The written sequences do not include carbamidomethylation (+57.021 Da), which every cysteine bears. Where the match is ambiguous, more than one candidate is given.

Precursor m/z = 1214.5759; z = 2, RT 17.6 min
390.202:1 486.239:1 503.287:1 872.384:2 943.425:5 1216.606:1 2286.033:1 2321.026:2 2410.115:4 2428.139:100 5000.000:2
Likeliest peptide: AAGSAQGSNQAPNSPSEGNSLLDQK
Probability correct: 0.90
Competing matches: none
Mods: none
Formula: C97H158N32O41
Protein: Cingulin-like protein 1 (Cgnl1, Q6AW69)
Location: 588-612
Order not fixed by the main ion series: G3-Q6, G7-Q10, P12-L21, D23-K25
Marked peaks:
390.202 1 y3+
486.239 1 b6+
503.287 1 y4+
872.384 2 b10+
943.425 5 b11+
1216.606 1 ?
2286.033 1 y23+
2321.026 2 ?
2410.115 4 ?
2428.139 100 parent+
5000.000 2 ?

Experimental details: The sample comes from Mus musculus. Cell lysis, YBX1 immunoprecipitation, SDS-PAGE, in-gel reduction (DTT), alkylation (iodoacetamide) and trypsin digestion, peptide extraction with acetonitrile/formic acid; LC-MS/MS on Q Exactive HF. Sample details: material: bone marrow myeloma cells; treatment: immunoprecipitation with anti-YBX1 antibody; extract: YBX1 immunoprecipitate, in-gel trypsin digest. The proteins were cleaved with trypsin. Fragment spectra were generated by CID and measured on Q Exactive HF.